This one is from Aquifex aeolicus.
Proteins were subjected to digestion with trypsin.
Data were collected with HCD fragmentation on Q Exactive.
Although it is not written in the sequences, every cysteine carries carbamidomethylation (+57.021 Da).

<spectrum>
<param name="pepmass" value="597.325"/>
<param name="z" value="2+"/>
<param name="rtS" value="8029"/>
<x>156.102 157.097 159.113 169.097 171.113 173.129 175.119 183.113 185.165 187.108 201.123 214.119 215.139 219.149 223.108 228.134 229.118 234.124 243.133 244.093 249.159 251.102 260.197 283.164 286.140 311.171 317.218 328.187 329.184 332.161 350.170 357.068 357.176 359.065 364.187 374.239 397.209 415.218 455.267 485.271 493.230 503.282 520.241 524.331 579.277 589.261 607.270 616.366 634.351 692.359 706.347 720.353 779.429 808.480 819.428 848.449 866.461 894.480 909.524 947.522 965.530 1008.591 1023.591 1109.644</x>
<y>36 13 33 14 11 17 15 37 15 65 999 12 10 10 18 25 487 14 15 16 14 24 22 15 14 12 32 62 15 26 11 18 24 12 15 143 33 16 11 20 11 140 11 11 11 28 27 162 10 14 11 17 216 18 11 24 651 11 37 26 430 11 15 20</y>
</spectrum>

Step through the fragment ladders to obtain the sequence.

A precursor at m/z 597.325 with charge 2+ means a neutral mass of 1192.635 Da.

For the y series, read from the C-terminus and start from water plus a proton (19.018):
y2 260.197: +241.179 = possibly K + L/I
y3 317.218: +57.021 = G
y4 374.239: +57.021 = G
y5 503.282: +129.043 = E
y6 616.366: +113.084 = L/I
y7 779.429: +163.063 = Y
y8 866.461: +87.032 = S
y9 965.530: +99.069 = V
From the last y ion up to MH+: 228.11 = possibly D + L/I, or E + V, or M + P

b-ion ladder, read starting at the N-terminus, from a single proton (1.007):
b2 229.118: +228.111 = possibly D + L/I, or E + V, or M + P
b3 328.187: +99.069 = V
b4 415.218: +87.031 = S

What the steps support is [228.111 Da]VSYLEGG[241.179 Da]; they leave the rest open. I and L are not distinguished.

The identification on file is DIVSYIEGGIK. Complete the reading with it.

The gap of 228.111 is DI, calculated 228.111.
The gap of 241.179 is IK, calculated 241.179.
Peptide mass: 1192.634 Da (calculated).

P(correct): 99%
Peak labels:
  260.197 y2
  317.218 y3
  374.239 y4
  503.282 y5
  616.366 y6
  779.429 y7
  866.461 y8
  965.530 y9
  229.118 b2
  328.187 b3
  415.218 b4
  485.271 y5-H2O
  848.449 y8-H2O
  947.522 y9-H2O
  397.209 b4-H2O
  201.123 a2
  159.113 internal-VS-CO
  169.097 internal-VS-H2O
  171.113 internal-GI
  187.108 internal-VS
  215.139 internal-IE-CO
  223.108 internal-SY-CO
  228.134 internal-GGI
  243.133 internal-IE
  244.093 internal-EGG
  251.102 internal-SY
  332.161 internal-VSY-H2O
  350.170 internal-VSY
  357.176 internal-IEGG
  364.187 internal-SYI
  493.230 internal-SYIE